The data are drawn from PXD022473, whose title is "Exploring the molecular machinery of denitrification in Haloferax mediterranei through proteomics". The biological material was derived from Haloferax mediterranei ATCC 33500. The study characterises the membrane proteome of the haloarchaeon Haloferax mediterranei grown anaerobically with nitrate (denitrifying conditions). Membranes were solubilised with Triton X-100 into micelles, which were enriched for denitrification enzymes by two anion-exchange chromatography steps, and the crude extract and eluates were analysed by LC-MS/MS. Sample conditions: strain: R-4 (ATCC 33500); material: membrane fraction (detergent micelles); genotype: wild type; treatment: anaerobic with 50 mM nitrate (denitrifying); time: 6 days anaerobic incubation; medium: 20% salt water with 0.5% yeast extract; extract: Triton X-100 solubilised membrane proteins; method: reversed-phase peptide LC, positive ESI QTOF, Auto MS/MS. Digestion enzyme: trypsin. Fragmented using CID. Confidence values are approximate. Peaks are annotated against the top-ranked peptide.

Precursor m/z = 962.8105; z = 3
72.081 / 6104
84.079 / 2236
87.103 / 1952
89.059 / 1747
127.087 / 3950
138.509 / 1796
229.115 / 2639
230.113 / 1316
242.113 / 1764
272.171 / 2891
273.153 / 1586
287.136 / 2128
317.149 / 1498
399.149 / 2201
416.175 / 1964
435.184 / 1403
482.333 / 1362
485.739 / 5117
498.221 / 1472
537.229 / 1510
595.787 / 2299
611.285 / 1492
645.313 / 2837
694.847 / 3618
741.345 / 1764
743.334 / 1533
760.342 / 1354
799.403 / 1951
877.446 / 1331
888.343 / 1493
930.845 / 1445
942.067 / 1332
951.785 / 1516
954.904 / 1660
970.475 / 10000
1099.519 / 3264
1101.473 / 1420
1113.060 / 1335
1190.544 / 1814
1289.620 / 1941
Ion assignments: {"272.171": "y2 +PR", "760.342": "y6", "970.475": "y8 +PI", "485.739": "y8 2+", "1099.519": "y9 +E", "799.403": "y13 2+", "877.446": "y15 2+ +GV", "230.113": "b3 +TGA", "1190.544": "b13", "1289.620": "b14 +V", "287.136": "int DK(+43.01)", "416.175": "int DK(+43.01)E", "72.081": "Imm-V"}
Best match: TGASSSATELVEGVVLDK(+43.01)EPINENMPR - very low, 35%
Measured neutral mass: 2885.410 Da